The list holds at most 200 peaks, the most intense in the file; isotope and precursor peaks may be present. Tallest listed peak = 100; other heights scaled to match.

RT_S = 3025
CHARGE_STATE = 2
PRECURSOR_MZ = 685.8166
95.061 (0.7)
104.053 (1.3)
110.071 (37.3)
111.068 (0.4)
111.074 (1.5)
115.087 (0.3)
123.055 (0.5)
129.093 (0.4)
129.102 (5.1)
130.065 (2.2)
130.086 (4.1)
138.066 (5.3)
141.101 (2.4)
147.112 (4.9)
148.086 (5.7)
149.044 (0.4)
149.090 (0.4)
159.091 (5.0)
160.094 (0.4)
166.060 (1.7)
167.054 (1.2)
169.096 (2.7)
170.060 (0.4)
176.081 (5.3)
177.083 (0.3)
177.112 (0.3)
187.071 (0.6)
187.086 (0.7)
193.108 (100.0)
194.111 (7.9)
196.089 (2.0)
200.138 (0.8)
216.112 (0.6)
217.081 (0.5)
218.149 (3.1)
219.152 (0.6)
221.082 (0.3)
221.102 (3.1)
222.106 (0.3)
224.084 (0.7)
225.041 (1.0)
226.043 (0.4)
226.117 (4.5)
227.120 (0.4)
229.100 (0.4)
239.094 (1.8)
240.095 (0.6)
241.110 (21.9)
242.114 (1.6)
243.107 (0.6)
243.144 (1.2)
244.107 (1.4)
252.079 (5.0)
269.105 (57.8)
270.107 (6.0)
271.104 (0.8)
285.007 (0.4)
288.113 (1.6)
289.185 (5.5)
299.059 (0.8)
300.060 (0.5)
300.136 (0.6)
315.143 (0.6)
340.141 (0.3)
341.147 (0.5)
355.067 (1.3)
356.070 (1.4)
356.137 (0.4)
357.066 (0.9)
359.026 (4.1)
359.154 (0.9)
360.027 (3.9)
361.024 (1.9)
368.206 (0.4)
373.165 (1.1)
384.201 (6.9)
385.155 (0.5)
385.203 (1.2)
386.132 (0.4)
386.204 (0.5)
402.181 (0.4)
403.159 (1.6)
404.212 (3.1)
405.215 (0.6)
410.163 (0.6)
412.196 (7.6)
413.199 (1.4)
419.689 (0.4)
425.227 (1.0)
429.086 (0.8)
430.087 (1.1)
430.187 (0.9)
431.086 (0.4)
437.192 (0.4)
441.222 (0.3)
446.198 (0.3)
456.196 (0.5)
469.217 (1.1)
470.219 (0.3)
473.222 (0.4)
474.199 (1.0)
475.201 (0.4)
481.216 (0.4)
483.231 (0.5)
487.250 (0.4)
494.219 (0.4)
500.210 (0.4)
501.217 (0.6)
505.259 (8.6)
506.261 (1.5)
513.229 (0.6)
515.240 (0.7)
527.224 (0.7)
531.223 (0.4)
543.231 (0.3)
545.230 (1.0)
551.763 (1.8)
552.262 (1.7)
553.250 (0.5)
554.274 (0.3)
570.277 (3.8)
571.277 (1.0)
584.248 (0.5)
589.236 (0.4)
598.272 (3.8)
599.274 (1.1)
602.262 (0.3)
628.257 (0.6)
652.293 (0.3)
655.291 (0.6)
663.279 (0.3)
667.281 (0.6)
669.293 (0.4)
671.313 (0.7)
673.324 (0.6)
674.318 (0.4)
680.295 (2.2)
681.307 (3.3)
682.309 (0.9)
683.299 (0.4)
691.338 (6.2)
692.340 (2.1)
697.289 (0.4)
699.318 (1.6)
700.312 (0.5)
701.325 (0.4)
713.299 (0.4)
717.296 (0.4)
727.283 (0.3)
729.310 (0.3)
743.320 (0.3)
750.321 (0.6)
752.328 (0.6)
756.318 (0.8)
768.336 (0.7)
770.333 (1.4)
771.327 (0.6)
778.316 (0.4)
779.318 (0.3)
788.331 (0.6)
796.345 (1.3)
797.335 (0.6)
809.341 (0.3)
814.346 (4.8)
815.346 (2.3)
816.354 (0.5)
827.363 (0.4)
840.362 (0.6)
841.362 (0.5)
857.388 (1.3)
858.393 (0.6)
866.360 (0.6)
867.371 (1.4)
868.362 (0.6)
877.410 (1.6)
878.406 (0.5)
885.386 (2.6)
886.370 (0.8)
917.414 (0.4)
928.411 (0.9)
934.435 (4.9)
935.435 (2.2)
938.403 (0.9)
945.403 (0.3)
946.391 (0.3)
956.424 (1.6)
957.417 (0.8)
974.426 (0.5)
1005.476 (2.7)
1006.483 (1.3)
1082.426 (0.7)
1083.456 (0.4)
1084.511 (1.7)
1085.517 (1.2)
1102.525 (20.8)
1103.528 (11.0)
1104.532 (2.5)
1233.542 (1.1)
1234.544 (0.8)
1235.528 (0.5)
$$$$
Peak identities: 147.11 -> y1+ +K, 218.15 -> y2+ +A, 289.19 -> y3+ +A, 404.21 -> y4+ +D, 505.26 -> y5+ +T, 691.34 -> y6+ +W, 877.41 -> y7+ +W, 934.44 -> y8+ +G, 1005.48 -> y9+ +A, 1102.53 -> y10+ +P, 551.76 -> y10++, 269.11 -> b2+ +HM, 437.19 -> b4+ +PA, 494.22 -> b5+ +G, 680.30 -> b6+ +W, 129.10 -> y1-H2O+, 130.09 -> y1-NH3+, 200.14 -> y2-H2O+, 386.20 -> y4-H2O+, 487.25 -> y5-H2O+, 673.32 -> y6-H2O+, 917.41 -> y8-NH3+, 1084.51 -> y10-H2O+, 241.11 -> a2+, 141.10 -> internal-PA-CO, 169.10 -> internal-PA, 187.07 -> internal-DA, 216.11 -> internal-GW-CO, 217.08 -> internal-TD, 226.12 -> internal-PAG, 229.10 -> internal-MP, 244.11 -> internal-GW, 300.14 -> internal-MPA, 315.14 -> internal-AGW, 359.15 -> internal-TDAA, 373.17 -> internal-WW, 403.16 -> internal-WTD, 412.20 -> internal-PAGW, 430.19 -> internal-GWW, 474.20 -> internal-WTDA, 589.24 -> internal-WWTD, 598.27 -> internal-PAGWW, 699.32 -> internal-PAGWWT, 104.05 -> imm. M, 110.07 -> imm. H, 159.09 -> imm. W, 111.07 -> imm. H isotope, 160.09 -> imm. W isotope, 219.15 -> y2+ isotope, 227.12 -> internal-PAG isotope, 242.11 -> a2+ isotope, 270.11 -> b2+ isotope, 405.22 -> y4+ isotope, 413.20 -> internal-PAGW isotope, 475.20 -> internal-WTDA isotope, 506.26 -> y5+ isotope, 552.26 -> y10++ isotope, 599.27 -> internal-PAGWW isotope, 692.34 -> y6+ isotope, 878.41 -> y7+ isotope, 935.44 -> y8+ isotope, 1006.48 -> y9+ isotope, 1085.52 -> y10-H2O+ isotope, 1103.53 -> y10+ isotope, 1104.53 -> y10+ 2nd isotope
Suggested sequence: HMPAGWWTDAAK
Probability: 0.99
Modifications: none; Bonds covered: 10 of 11; Organism: Nitrospira moscoviensis; Residues the ladder does not order: H1-M2

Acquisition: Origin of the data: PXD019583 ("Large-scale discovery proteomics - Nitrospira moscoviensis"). Sample species: Nitrospira moscoviensis. Conditions of this sample: run type: fraction series; strain: M-1; genome: NZ_CP011801.1; material: cells; medium: NOB mineral salts medium with nitrite; setting: membrane bioreactor, steady state; extract: soluble protein fraction, high pH reversed-phase fractionated; fraction: high pH fraction 8. Cleaved with trypsin. The measurements were made on Q Exactive.